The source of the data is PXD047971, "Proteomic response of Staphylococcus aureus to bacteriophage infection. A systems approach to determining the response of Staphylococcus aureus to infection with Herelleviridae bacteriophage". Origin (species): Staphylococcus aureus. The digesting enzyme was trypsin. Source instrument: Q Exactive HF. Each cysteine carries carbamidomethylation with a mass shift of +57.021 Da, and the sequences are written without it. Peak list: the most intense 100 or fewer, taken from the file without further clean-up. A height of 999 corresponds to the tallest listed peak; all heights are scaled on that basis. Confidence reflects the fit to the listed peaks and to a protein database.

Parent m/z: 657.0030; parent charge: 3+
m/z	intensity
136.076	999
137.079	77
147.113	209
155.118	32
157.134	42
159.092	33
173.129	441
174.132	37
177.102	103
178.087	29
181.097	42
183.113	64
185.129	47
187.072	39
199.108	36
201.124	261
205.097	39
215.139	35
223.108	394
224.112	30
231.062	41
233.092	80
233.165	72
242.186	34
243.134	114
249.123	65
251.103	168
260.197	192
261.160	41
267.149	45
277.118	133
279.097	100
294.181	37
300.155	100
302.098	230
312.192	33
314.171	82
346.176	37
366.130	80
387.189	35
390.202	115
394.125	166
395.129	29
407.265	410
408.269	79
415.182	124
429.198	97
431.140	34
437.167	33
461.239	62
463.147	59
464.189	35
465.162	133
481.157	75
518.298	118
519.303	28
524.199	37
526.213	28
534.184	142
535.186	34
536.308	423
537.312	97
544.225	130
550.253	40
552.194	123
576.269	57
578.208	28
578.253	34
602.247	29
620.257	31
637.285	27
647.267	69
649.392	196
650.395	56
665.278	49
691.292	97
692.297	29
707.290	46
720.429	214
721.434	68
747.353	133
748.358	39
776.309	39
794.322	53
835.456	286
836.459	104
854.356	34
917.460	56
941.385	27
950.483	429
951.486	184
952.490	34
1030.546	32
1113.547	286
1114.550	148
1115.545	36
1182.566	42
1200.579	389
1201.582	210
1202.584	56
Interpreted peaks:
y1	147.113
y6	747.353
a2	177.102
y8	917.460
b2	205.097
y6 isotope	748.358
y9	1030.546
Sequence: GFFFEPTLIAVPDNHHK
Probability: 0.90
Mass error: -1.1 ppm
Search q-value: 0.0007
From protein: Putative aldehyde dehydrogenase AldA (aldA, Q99X54)
Location: 370-386
Neutral mass: 1967.987 Da
Probable co-eluting peptide: ISYDDAIEFLK/2 at m/z 657.34, with b2 201.124, y2 260.197, y3 407.265, y4 536.308, y5 649.392, b6 665.278, y6 720.429, y7 835.456, y8 950.483, y9 1113.547, y10 1200.579